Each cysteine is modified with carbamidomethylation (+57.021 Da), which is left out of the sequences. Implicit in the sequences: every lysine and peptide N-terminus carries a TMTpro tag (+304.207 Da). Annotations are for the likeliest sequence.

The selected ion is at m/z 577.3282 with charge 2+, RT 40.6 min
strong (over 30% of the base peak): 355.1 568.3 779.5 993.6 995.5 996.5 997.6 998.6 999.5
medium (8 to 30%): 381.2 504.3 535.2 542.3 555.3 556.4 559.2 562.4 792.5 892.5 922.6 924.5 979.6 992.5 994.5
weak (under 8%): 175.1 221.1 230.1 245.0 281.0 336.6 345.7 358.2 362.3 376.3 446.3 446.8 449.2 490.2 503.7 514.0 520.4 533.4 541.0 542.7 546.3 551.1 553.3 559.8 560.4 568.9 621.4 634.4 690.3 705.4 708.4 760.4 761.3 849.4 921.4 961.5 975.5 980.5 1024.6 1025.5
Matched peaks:
m/z 175.1: y1
m/z 358.2: y3-17
m/z 362.3: b1
m/z 446.3: y4
m/z 449.2: b2
m/z 520.4: b3
m/z 533.4: y5
m/z 568.3: p-18(2+)
m/z 621.4: b4
m/z 634.4: y6
m/z 690.3: b5-18
m/z 705.4: y7
m/z 708.4: b5
m/z 779.5: b6
m/z 792.5: y8
m/z 892.5: b7
m/z 961.5: b8-18
m/z 979.6: b8
m/z 980.5: b8 isotope
Top hit: GSATSALSR 99%
Mods: only the fixed ones
Molecular formula: C41[13C]7H85N13[15N]2O17
Mass error: -0.4 ppm
Backbone bonds with an ion: 8 of 8
Source protein: Teichoic acid export ATP-binding protein TagH (KY5_7132, A0A291QK03)
Position in protein: 43-51
Species: Streptomyces formicae
Precursor neutral mass: 1152.642 Da
Order taken from the database: none

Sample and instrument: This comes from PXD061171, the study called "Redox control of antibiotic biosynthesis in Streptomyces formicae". Species sampled: Streptomyces formicae. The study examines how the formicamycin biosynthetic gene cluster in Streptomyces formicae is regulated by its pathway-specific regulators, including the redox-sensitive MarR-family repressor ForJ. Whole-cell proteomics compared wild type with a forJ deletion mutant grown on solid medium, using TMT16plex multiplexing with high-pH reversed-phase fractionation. Proteolysis: trypsin. Peptides were fragmented with CID and the spectra were recorded on Orbitrap Eclipse. Expect fragment mass errors of up to 0.5 m/z.